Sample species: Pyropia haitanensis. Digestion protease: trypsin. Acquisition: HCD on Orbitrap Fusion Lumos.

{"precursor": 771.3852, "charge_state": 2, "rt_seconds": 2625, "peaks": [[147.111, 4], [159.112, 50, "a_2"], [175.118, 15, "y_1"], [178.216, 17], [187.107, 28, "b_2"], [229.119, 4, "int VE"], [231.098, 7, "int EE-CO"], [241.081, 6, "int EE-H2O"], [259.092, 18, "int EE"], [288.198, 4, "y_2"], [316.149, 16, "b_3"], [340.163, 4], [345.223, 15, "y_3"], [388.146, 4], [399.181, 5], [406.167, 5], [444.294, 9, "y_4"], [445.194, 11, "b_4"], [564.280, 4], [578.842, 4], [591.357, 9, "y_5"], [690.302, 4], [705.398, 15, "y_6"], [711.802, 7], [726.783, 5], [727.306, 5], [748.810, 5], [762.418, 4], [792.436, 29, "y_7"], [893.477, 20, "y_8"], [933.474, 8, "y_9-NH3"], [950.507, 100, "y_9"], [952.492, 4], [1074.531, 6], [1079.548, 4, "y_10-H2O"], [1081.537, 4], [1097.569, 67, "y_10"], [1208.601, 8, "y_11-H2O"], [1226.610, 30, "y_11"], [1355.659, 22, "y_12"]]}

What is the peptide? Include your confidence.
1) SVEEFGTSNFVGLR (99%)

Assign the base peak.
That's y_9 at m/z 950.507, in other words the last 9 residues (GTSNFVGLR), charge 1+.